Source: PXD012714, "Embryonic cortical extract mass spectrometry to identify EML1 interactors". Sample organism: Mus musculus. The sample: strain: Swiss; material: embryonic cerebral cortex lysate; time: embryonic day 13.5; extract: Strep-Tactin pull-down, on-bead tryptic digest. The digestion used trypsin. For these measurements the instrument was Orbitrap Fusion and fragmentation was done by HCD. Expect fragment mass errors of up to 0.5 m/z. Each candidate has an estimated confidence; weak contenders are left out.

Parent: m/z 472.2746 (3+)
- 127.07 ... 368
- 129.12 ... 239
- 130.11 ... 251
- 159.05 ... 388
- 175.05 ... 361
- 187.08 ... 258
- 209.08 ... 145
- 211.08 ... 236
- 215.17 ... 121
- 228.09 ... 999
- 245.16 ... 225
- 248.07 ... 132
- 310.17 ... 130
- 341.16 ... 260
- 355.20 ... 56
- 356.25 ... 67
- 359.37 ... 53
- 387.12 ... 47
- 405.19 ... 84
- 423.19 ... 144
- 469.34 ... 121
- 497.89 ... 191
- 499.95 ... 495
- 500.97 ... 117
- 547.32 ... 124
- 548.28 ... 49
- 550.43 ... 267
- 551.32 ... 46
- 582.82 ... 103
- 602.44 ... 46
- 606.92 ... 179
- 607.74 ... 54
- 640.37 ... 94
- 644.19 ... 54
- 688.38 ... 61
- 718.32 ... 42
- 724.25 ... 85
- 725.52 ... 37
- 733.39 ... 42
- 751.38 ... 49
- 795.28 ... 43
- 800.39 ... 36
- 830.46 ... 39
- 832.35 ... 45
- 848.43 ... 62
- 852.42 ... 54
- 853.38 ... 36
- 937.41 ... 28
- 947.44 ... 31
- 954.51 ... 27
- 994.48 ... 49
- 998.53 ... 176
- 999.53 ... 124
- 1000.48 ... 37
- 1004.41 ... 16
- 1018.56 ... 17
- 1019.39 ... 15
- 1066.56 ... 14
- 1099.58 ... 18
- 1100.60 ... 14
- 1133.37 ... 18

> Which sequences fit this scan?
#1 AMITPALREALTK - confident

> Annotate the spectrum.
- 499.95: y9 2+
- 159.05: b3 2+
- 175.05: a2
- 550.43: y10 2+
- 130.11: y1-NH3
- 129.12: y1-H2O
- 606.92: y11 2+
- 998.53: y9
- 209.08: b4 2+
- 248.07: y2
- 999.53: y9 M+1
- 405.19: y11 3+
- 359.37: y6 2+
- 830.46: y7
- 1099.58: y10
- 1100.60: y10 M+1

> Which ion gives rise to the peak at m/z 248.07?
What appears at m/z 248.07 is y2, namely the last 2 residues (TK), charge 1+.

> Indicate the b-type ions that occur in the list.
b3 and b4.

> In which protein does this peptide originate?
S-adenosyl-L-methionine-dependent tRNA 4-demethylwyosine synthase TYW1 (Tyw1, Q8BJM7), residues 343 to 355.